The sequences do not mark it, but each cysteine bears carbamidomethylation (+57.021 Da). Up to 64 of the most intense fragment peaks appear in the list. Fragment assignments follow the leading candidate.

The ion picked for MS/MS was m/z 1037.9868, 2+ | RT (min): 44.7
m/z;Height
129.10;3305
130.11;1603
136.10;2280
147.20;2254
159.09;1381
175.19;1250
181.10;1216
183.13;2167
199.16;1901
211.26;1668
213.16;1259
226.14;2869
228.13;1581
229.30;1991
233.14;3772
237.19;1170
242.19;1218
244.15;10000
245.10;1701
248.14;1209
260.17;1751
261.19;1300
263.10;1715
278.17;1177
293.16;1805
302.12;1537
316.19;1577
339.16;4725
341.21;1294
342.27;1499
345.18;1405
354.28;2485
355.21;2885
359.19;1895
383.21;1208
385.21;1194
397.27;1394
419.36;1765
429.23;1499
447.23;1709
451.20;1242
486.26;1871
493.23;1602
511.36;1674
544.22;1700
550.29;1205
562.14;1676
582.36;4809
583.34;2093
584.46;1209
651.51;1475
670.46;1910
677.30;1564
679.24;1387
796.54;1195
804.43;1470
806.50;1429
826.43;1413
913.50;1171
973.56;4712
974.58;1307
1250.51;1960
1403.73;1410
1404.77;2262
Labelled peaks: 147.20 is y1 +K; 582.36 is y5; 826.43 is y7 +PF; 913.50 is y8 +S; 973.56 is y17^2; 341.21 is b3 +ENP; 129.10 is y1-18; 354.28 is y3-18; 355.21 is y3-17; 486.26 is b4-18; 544.22 is b5-17; 226.14 is b2-18 or y2-18; 244.15 is y2 or b2; 136.10 is Y immonium; 583.34 is y5+i
Best hit: ENPYGEDDNKSPFPLQPK - fairly high, 90%
Molecular formula: C92H135N23O32
Theoretical neutral mass: 2073.9643 Da
Precursor error: -2.6 ppm
Share of listed intensity explained: 36%
Bond coverage: 6 of 17
Protein match: Integrator complex subunit 14 (INTS14, Q96SY0)
Residues the ladder does not order: N2-P3, Y4-K10, P12-F13, P14-P17

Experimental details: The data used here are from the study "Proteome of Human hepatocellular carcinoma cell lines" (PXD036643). The material is from Homo sapiens. Sample conditions: run type: fraction series; strain: HCCLM3; material: cultured cells; health: hepatocellular carcinoma; medium: DMEM with 10% fetal bovine serum; extract: whole-cell lysate tryptic peptides, high-pH reversed-phase fractionated; fraction: 3. Cleavage enzyme: trypsin. Data were collected with HCD fragmentation on Q Exactive HF. The fragment scans are low resolution (about ±0.5 m/z).